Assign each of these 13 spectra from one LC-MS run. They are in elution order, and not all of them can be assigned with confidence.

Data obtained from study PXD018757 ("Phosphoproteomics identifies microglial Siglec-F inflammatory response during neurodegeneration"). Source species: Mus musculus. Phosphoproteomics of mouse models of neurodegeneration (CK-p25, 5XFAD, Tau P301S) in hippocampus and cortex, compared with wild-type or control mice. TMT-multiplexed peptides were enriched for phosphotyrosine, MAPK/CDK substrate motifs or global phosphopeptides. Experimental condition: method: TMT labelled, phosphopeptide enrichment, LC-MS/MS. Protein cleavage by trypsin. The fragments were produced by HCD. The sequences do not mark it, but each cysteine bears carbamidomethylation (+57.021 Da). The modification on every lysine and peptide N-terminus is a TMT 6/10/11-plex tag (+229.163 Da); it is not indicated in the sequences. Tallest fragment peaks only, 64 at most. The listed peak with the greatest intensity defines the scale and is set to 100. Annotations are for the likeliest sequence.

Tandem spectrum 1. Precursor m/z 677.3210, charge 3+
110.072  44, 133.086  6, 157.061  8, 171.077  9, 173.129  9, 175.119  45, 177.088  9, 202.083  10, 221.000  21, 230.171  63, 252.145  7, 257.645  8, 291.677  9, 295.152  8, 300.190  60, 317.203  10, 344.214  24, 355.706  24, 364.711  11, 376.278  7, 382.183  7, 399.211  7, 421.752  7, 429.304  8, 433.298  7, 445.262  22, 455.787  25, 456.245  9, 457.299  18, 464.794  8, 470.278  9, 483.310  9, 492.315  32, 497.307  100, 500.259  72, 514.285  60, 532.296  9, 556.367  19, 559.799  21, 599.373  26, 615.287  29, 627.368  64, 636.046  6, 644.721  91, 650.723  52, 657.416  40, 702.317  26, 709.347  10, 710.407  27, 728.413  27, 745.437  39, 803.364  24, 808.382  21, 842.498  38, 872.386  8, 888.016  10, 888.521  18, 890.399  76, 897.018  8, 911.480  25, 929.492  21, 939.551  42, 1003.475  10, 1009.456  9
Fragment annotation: 175.119 (y1 +R); 399.211 (y3 +SH); 500.259 (y4 +T); 615.287 (y5 +D); 702.317 (y6 +S); 803.364 (y7 +T); 890.399 (y8 +S); 1003.475 (y9 +L); 317.203 (b1 +S); 445.262 (b2 +Q); 295.152 (y2-NH3); 382.183 (y3-NH3); 872.386 (y8-H2O); 514.285 (b3-H3PO4); 627.368 (b4-H3PO4); 728.413 (b5-H3PO4); 808.382 (b5-H2O); 929.492 (b7-H3PO4); 1009.456 (b7-H2O); 110.072 (Imm-H); 230.171 (whole tag)
Rank 1: SQS(ph)LTNSLSTSDTSHR
Posterior probability: 70%
Competing matches: SQSLT(ph)NSLSTSDTSHR (25%)
The fragments leave the site open.
Organism: Mus musculus

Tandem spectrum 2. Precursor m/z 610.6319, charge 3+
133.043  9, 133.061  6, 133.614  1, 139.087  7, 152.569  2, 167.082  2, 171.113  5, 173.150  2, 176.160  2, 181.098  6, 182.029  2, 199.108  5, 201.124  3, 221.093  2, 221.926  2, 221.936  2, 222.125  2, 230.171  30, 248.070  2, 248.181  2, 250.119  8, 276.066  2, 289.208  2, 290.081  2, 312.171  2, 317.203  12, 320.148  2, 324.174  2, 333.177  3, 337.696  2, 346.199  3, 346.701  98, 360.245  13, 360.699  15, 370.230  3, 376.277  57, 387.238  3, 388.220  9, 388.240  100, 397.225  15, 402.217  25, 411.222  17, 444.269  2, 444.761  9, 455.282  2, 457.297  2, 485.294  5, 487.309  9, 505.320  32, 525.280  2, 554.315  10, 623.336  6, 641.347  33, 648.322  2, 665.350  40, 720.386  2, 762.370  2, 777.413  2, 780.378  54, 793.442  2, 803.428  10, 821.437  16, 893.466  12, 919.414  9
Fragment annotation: 376.277 (y1 +K); 505.320 (y2 +E); 665.350 (y3 +C); 333.177 (y3 2+); 780.378 (y4 +D); 893.466 (y5 +L); 317.203 (b1 +S); 388.240 (b2 +A); 485.294 (b3 +P); 487.309 (y2-H2O); 648.322 (y3-NH3); 324.174 (y3-H2O 2+); 762.370 (y4-H2O); 370.230 (b2-H2O); 554.315 (b4-H2O); 641.347 (b5-H3PO4); 919.414 (b7-H2O); 289.208 (a1); 360.245 (a2); 457.297 (a3); 171.113 (int PT-CO); 181.098 (int PT-H2O); 199.108 (int PT); 248.070 (int DC-CO); 276.066 (int DC); 290.081 (int CE); 133.043 (Imm-C(cam)); 230.171 (whole tag)
Rank 1: SAPSS(ph)PTLDCEK
Posterior probability: 75%
Competing matches: SAPS(ph)SPTLDCEK (25%)
The fragments leave the site open.
Organism: Mus musculus

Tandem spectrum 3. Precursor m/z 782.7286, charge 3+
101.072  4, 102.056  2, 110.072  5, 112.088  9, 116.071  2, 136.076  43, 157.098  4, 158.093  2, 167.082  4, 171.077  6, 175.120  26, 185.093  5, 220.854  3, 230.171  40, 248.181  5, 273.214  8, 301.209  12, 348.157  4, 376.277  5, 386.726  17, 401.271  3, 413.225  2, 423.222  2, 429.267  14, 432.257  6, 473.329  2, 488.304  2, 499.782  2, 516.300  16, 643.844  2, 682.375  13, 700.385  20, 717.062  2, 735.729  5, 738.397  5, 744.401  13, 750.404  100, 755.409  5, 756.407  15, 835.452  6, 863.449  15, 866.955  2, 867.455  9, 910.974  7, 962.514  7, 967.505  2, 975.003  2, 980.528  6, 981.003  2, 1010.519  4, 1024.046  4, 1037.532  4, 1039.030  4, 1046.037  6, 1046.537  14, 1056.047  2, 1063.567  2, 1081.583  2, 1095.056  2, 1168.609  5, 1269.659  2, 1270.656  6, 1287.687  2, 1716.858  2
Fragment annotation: 175.120 (y1 +R); 432.257 (y4 +GSL); 386.726 (y7 2+ +PSR); 301.209 (b1 +A); 429.267 (b2 +Q); 516.300 (b3 +S); 700.385 (b5 +PS); 863.449 (b6 +Y); 962.514 (b7 +V); 1063.567 (b8 +T); 158.093 (y1-NH3); 643.844 (y13-H3PO4 2+); 866.955 (y17-H3PO4 2+); 682.375 (b5-H2O); 1046.537 (b8-NH3); 981.003 (b18-H3PO4 2+); 273.214 (a1); 401.271 (a2); 488.304 (a3); 835.452 (a6); 157.098 (int GV); 167.082 (int SP-H2O); 185.093 (int SP); 348.157 (int PSY); 101.072 (Imm-Q); 112.088 (Imm-R-NH3); 136.076 (Imm-Y); 230.171 (whole tag)
Rank 1: AQSPSYVTSTGVS(ph)PSRGSLR
Posterior probability: 75%
Competing matches: AQSPSYVTS(ph)TGVSPSRGSLR (15%); AQSPSYVTST(ph)GVSPSRGSLR (5%)
The fragments leave the site open.
Organism: Mus musculus

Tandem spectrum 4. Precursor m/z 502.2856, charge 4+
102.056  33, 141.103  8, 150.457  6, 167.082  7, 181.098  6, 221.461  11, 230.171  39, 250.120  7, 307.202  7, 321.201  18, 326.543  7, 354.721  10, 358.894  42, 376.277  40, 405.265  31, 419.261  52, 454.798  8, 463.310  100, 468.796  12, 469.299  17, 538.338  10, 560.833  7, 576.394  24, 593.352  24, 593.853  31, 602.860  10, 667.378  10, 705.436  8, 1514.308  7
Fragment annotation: 376.277 (y1 +K); 463.310 (y2 +S); 576.394 (y3 +L); 705.436 (y4 +E); 321.201 (b4 2+); 419.261 (b6 2+ +PV); 468.796 (b7 2+ +V); 102.056 (Imm-E); 230.171 (whole tag)
Rank 1: RAPSPVVS(ph)PTELSK
Posterior probability: 80%
Competing matches: RAPSPVVSPT(ph)ELSK (20%)
The fragments leave the site open.
Organism: Mus musculus

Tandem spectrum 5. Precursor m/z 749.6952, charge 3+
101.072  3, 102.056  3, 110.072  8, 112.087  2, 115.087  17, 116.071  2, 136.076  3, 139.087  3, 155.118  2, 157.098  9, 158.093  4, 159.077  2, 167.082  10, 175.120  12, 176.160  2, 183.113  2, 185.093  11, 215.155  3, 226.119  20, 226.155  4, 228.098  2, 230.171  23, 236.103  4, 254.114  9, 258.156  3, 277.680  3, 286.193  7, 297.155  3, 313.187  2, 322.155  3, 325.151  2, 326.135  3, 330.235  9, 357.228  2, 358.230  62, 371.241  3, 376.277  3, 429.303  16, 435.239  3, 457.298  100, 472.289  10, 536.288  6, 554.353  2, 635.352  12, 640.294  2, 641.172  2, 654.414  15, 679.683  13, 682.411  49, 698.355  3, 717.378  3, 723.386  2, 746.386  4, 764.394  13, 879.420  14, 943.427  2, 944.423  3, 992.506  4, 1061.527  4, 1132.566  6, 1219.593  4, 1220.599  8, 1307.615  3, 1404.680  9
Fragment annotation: 175.120 (y1 +R); 322.155 (y2 +M(ox)); 435.239 (y3 +L); 536.288 (y4 +T); 943.427 (y7 +DEY); 358.230 (b1 +Q); 457.298 (b2 +V); 554.353 (b3 +P); 682.411 (b4 +Q); 158.093 (y1-NH3); 258.156 (y2-CH4SO); 371.241 (y3-CH4SO); 472.289 (y4-CH4SO); 635.352 (y5-CH4SO); 764.394 (y6-CH4SO); 879.420 (y7-CH4SO); 992.506 (y8-CH4SO); 330.235 (a1); 429.303 (a2); 654.414 (a4); 157.098 (int PS-CO); 159.077 (int SA); 167.082 (int PS-H2O); 185.093 (int PS); 226.119 (int PQ); 101.072 (Imm-Q); 102.056 (Imm-E); 112.087 (Imm-R-NH3); 136.076 (Imm-Y); 230.171 (whole tag); 944.423 (y7 13C)
Rank 1: QVPQPSSAS(ph)LDEYTLM(ox)R
Posterior probability: 40%
Competing matches: QVPQPSS(ph)ASLDEYTLM(ox)R (30%); QVPQPS(ph)SASLDEYTLM(ox)R (25%)
The fragments leave the site open.
Organism: Mus musculus

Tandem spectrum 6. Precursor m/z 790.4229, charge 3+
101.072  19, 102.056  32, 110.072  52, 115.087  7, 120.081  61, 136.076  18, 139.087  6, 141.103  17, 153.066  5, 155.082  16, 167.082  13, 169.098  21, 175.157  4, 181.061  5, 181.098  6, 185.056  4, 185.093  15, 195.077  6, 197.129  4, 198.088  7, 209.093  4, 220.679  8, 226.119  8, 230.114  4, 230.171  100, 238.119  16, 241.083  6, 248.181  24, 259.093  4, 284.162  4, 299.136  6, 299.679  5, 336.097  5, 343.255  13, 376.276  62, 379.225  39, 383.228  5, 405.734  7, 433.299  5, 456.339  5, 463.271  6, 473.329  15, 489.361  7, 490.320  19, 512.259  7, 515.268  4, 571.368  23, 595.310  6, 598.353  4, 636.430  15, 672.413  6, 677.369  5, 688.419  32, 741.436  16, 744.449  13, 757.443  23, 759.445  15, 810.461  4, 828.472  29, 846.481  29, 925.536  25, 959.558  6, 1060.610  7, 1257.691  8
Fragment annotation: 376.276 (y1 +K); 490.320 (y2 +N); 688.419 (y4 +PT); 512.259 (y7 2+ +PAS(ph)); 343.255 (b1 +I); 456.339 (b2 +L); 571.368 (b3 +D); 672.413 (b4 +T); 759.445 (b5 +S); 846.481 (b6 +S); 959.558 (b7 +L); 1060.610 (b8 +T); 757.443 (y5-H3PO4); 379.225 (y5-H3PO4 2+); 925.536 (y7-H3PO4); 463.271 (y7-H3PO4 2+); 741.436 (b5-H2O); 828.472 (b6-H2O); 1257.691 (b10-H2O); 336.097 (int PAS(ph)); 101.072 (Imm-Q); 230.171 (whole tag)
Rank 1: ILDTSSLTQSAPAS(ph)PTNK
Posterior probability: 98%
Competing matches: none in contention
Matched intensity: 51%
Organism: Mus musculus

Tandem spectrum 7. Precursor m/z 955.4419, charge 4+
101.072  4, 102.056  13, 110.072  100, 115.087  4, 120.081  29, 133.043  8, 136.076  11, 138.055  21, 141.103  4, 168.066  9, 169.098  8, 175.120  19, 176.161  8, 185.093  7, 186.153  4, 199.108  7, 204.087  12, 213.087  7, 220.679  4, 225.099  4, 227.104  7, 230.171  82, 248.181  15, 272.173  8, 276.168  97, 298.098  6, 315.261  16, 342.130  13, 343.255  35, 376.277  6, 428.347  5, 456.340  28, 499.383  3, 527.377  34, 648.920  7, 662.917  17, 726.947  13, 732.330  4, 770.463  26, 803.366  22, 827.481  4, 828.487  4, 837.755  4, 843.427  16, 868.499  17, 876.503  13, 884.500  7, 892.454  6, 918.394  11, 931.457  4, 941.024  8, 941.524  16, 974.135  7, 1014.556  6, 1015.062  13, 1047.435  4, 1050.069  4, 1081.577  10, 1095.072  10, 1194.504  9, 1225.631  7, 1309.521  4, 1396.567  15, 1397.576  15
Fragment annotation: 175.120 (y1 +R); 276.168 (y2 +T); 343.255 (b1 +L); 456.340 (b2 +L); 527.377 (b3 +A); 868.499 (b6 +PED); 662.917 (b8 2+ +VK); 726.947 (b9 2+ +Q); 770.463 (b10 2+ +S); 876.503 (b12 2+ +PD); 941.024 (b13 2+ +E); 1014.556 (b14 2+ +F); 732.330 (y7-H3PO4); 803.366 (y8-H3PO4); 918.394 (y9-H3PO4); 1047.435 (y10-H3PO4); 1194.504 (y11-H3PO4); 1309.521 (y12-H3PO4); 1396.567 (y13-H3PO4); 315.261 (a1); 428.347 (a2); 499.383 (a3); 141.103 (int AP-CO); 169.098 (int AP); 185.093 (int SP); 199.108 (int PE-CO); 213.087 (int PD); 225.099 (int HS); 227.104 (int PE); 298.098 (int CH); 342.130 (int PED); 101.072 (Imm-Q); 102.056 (Imm-E); 110.072 (Imm-H); 120.081 (Imm-F); 133.043 (Imm-C(cam)); 230.171 (whole tag); 941.524 (b13 2+ 13C); 1015.062 (b14 2+ 13C); 1397.576 (y13-H3PO4 13C)
Rank 1: LLAPEDVKQSPDEFCHSDFEDAS(ph)QGSDTR
Posterior probability: 50%
Competing matches: LLAPEDVKQSPDEFCHSDFEDASQGS(ph)DTR (45%)
The fragments leave the site open.
Organism: Mus musculus

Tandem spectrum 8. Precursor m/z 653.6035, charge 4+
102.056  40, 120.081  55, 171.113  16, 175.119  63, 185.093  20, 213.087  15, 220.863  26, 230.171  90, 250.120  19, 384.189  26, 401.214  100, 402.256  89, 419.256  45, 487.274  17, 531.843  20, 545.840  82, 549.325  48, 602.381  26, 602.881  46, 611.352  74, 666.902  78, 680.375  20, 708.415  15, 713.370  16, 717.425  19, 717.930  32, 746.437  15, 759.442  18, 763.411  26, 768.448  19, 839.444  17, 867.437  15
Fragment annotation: 175.119 (y1 +R); 401.214 (y3 +PE); 611.352 (y5 +PL); 402.256 (b2 +TA); 549.325 (b3 +F); 545.840 (b6 2+ +PSK); 602.381 (b7 2+ +L); 666.902 (b8 2+ +E); 717.425 (b9 2+ +T); 384.189 (y3-NH3); 680.375 (y6-H3PO4); 708.415 (b9-H2O 2+); 759.442 (b10-NH3 2+); 185.093 (int PS); 102.056 (Imm-E); 120.081 (Imm-F); 230.171 (whole tag); 717.930 (b9 2+ 13C)
Rank 1: TAFPSKLETTPTTS(ph)PLPER
Posterior probability: 90%
Competing matches: none in contention
Matched intensity: 74%
Organism: Mus musculus

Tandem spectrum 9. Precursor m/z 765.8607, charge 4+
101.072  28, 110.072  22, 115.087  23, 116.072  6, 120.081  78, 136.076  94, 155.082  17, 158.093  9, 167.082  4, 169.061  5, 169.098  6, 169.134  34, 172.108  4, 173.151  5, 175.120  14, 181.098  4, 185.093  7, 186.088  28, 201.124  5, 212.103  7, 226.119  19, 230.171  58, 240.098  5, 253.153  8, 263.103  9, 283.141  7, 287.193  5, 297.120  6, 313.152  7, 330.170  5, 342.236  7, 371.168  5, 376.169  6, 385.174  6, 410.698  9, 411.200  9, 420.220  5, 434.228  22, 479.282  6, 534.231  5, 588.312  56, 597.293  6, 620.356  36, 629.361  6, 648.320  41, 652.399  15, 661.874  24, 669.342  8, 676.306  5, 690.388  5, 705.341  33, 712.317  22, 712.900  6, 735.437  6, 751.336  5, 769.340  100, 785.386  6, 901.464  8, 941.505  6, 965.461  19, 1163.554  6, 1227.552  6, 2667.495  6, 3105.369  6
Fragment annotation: 175.120 (y1 +R); 420.220 (y4 +GST); 588.312 (y6 +PA); 669.342 (y11 2+); 287.193 (b1 +G); 434.228 (b2 +M(ox)); 597.293 (b3 +Y); 712.317 (b4 +D); 769.340 (b5 +G); 965.461 (b7 +PV); 1227.552 (b9 +FD); 158.093 (y1-NH3); 785.386 (y9-H3PO4); 620.356 (y11-H3PO4 2+); 648.320 (b4-CH4SO); 705.341 (b5-CH4SO); 751.336 (b5-H2O); 901.464 (b7-CH4SO); 1163.554 (b9-CH4SO); 155.082 (int GP); 169.098 (int PA); 226.119 (int PAG); 263.103 (int FD); 313.152 (int PAGS); 120.081 (Imm-F); 136.076 (Imm-Y); 230.171 (whole tag)
Rank 1: GM(ox)YDGPVFDLTTT(ph)PKGGT(ph)PAGSTR
Posterior probability: 65%
Competing matches: GM(ox)YDGPVFDLT(ph)TTPKGGT(ph)PAGSTR (15%); GM(ox)YDGPVFDLTT(ph)TPKGGT(ph)PAGSTR (15%)
The fragments leave the site open.
Organism: Mus musculus

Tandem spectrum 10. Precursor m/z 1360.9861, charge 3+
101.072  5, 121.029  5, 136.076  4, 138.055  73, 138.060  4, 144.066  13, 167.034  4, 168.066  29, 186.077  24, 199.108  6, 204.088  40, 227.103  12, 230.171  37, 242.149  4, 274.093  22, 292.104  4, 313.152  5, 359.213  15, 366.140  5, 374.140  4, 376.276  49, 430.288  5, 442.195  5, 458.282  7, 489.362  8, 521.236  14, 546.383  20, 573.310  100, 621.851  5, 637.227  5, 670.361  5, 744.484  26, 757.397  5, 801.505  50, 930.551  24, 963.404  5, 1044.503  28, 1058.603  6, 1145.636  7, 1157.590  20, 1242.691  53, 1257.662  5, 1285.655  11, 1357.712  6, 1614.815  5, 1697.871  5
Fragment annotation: 376.276 (y1 +K); 489.362 (y2 +L); 546.383 (y3 +G); 744.484 (y5 +PT); 801.505 (y6 +G); 930.551 (y7 +E); 1058.603 (y8 +Q); 1145.636 (y9 +S); 1242.691 (y10 +P); 621.851 (y10 2+); 1357.712 (y11 +D); 359.213 (b1 +E); 458.282 (b2 +V); 573.310 (b3 +D); 670.361 (b4 +P); 757.397 (b5 +S); 1044.503 (b8 +TGE); 1157.590 (b9 +L); 1285.655 (b10 +Q); 430.288 (a2); 1257.662 (a10); 199.108 (int PT); 227.103 (int PE); 242.149 (int LQ); 313.152 (int PSQ); 374.140 (int M(ox)PE); 442.195 (int PSQE); 101.072 (Imm-Q); 230.171 (whole tag)
Rank 1: EVDPSTGELQS(ph)LQM(ox)PESEGPSSLDPSQEGPTGLK
Posterior probability: 35%
Competing matches: EVDPSTGELQSLQM(ox)PESEGPS(ph)SLDPSQEGPTGLK (20%); EVDPSTGELQSLQM(ox)PES(ph)EGPSSLDPSQEGPTGLK (20%); EVDPSTGELQSLQM(ox)PESEGPSS(ph)LDPSQEGPTGLK (20%)
The fragments leave the site open.
Organism: Mus musculus

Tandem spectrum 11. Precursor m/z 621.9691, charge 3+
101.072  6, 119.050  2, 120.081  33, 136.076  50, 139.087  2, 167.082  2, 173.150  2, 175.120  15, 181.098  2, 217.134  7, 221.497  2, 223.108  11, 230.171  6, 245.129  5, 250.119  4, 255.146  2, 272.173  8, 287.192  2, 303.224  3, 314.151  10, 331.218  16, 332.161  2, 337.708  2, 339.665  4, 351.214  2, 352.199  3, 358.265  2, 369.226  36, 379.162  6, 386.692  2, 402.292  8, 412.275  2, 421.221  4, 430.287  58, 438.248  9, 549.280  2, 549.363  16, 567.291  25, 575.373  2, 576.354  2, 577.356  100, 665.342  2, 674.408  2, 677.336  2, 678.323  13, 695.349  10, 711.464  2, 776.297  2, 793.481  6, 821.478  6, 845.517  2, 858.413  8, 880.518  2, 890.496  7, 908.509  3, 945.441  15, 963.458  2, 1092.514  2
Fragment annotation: 175.120 (y1 +R); 272.173 (y2 +P); 369.226 (y3 +P); 331.218 (b1 +T); 430.287 (b2 +V); 577.356 (b3 +F); 674.408 (b4 +P); 821.478 (b5 +F); 908.509 (b6 +S); 255.146 (y2-NH3); 351.214 (y3-H2O); 352.199 (y3-NH3); 438.248 (y4-H3PO4); 567.291 (y5-H3PO4); 695.349 (y6-H3PO4); 776.297 (y6-NH3); 858.413 (y7-H3PO4); 945.441 (y8-H3PO4); 1092.514 (y9-H3PO4); 412.275 (b2-H2O); 890.496 (b6-H2O); 303.224 (a1); 402.292 (a2); 549.363 (a3); 793.481 (a5); 880.518 (a6); 217.134 (int FP-CO); 245.129 (int FP); 314.151 (int PFS-H2O); 332.161 (int PFS); 379.162 (int SYQ); 101.072 (Imm-Q); 120.081 (Imm-F); 136.076 (Imm-Y); 230.171 (whole tag)
Rank 1: TVFPFSYQES(ph)PPR
Posterior probability: 99%
Competing matches: none in contention
Matched intensity: 87%
Organism: Mus musculus

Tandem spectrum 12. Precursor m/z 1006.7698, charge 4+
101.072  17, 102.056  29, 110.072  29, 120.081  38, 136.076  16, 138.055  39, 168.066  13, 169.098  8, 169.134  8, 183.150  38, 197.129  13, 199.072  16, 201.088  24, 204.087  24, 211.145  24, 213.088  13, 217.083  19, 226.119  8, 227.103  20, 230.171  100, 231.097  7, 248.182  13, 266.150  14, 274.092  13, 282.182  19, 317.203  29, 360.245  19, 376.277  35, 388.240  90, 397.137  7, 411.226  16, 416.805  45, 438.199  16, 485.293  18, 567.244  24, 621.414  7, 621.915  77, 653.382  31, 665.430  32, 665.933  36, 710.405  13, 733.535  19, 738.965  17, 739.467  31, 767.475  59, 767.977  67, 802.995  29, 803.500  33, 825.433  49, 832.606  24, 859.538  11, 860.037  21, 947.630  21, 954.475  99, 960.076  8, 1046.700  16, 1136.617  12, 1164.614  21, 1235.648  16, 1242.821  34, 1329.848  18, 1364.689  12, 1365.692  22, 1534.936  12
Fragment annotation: 376.277 (y1 +K); 733.535 (y2 +K); 832.606 (y3 +V); 416.805 (y3 2+); 947.630 (y4 +D); 1046.700 (y5 +V); 1242.821 (y7 +PV); 621.915 (y7 2+); 1329.848 (y8 +S); 665.430 (y8 2+); 738.965 (y9 2+ +F); 767.475 (y10 2+ +G); 802.995 (y11 2+ +A); 859.538 (y12 2+ +L); 317.203 (b1 +S); 388.240 (b2 +A); 485.293 (b3 +P); 653.382 (b5 +PA); 710.405 (b6 +G); 825.433 (b7 +D); 954.475 (b8 +E); 1164.614 (b10 +PL); 1235.648 (b11 +A); 1364.689 (b12 +E); 360.245 (a2); 1136.617 (a10); 169.098 (int AP); 169.134 (int PV-CO); 183.150 (int PL-CO); 197.129 (int PV); 199.072 (int ES-H2O); 201.088 (int AE); 211.145 (int PL); 213.088 (int ET-H2O); 217.083 (int ES); 226.119 (int PAG); 227.103 (int EP); 231.097 (int ET); 266.150 (int APP); 282.182 (int PLA); 411.226 (int EPLA); 438.199 (int PPAGD); 567.244 (int PPAGDE); 102.056 (Imm-E); 120.081 (Imm-F); 230.171 (whole tag); 665.933 (y8 2+ 13C); 767.977 (y10 2+ 13C); 803.500 (y11 2+ 13C); 860.037 (y12 2+ 13C)
Rank 1: SAPPAGDEPLAETES(ph)ESEAELAGFSPVVDVKK
Posterior probability: 40%
Competing matches: SAPPAGDEPLAETESES(ph)EAELAGFSPVVDVKK (40%); SAPPAGDEPLAET(ph)ESESEAELAGFSPVVDVKK (20%)
The fragments leave the site open.
Organism: Mus musculus

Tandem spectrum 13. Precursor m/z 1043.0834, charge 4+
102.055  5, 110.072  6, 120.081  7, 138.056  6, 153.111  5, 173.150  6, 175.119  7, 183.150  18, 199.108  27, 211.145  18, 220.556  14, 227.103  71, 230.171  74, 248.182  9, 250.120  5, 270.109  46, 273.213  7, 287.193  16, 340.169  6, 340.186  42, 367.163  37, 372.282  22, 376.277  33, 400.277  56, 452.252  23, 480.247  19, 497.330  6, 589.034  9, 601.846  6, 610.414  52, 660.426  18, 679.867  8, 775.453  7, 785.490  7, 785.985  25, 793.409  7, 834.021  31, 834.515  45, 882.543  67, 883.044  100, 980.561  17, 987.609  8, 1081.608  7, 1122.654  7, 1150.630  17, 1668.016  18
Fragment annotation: 376.277 (y1 +K); 660.426 (y4 +GNI); 785.490 (y10 2+); 834.021 (y11 2+ +P); 882.543 (y12 2+ +P); 987.609 (y14 2+ +PL); 287.193 (b1 +G); 400.277 (b2 +I); 497.330 (b3 +P); 610.414 (b4 +L); 980.561 (b8); 1081.608 (b9 +T); 1150.630 (b10-H3PO4); 372.282 (a2); 270.109 (int PGD); 340.186 (int PEL); 367.163 (int PGDP); 480.247 (int PGDPL); 102.055 (Imm-E); 230.171 (whole tag); 883.044 (y12 2+ 13C)
Rank 1: GIPLPTGDTS(ph)PEPELLPGDPLPPPKEVINGNIK
Posterior probability: 85%
Competing matches: none in contention
Matched intensity: 65%
Organism: Mus musculus